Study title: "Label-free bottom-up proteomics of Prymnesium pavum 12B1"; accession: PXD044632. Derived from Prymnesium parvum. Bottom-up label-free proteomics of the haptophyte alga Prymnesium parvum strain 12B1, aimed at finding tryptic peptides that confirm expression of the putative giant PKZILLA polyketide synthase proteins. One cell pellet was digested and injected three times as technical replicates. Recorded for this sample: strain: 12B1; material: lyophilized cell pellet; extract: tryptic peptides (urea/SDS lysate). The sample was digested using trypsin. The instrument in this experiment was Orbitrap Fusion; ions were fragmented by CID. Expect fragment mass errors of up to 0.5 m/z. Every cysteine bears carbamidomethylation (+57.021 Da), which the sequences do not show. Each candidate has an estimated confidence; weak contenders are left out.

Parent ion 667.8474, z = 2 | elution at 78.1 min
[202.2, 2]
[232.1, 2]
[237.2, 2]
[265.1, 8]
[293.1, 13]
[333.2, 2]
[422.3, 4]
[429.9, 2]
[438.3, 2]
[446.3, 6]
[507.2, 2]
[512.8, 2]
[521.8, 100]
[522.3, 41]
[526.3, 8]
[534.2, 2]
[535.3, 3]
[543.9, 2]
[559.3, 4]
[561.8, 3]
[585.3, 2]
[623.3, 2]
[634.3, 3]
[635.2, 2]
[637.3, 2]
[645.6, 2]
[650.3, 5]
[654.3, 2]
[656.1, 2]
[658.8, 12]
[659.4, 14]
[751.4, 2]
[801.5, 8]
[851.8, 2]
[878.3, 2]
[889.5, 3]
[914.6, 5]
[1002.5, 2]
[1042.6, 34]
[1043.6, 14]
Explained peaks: 232.1 (y2) | 265.1 (a2) | 293.1 (b2) | 333.2 (y3) | 446.3 (y4) | 512.8 (y10-H2O++) | 521.8 (y10++) | 534.2 (b5) | 559.3 (y5) | 658.8 (parent-H2O++) | 801.5 (y7) | 889.5 (b8) | 1002.5 (b9) | 1042.6 (y10) | 1043.6 (y10 M+1)
Peptide matches: {"YEPGSEILLTGR": "confident"}
Formula: C59H95N15O20
Calculated monoisotopic mass: 1333.6878 Da
Precursor mass error: -5.6 ppm
Intensity explained: 65%
Protein: Uncharacterized protein (AB1Y20_005106, A0AB34J587)
Residues: 446-457
Precursor neutral mass: 1333.680 Da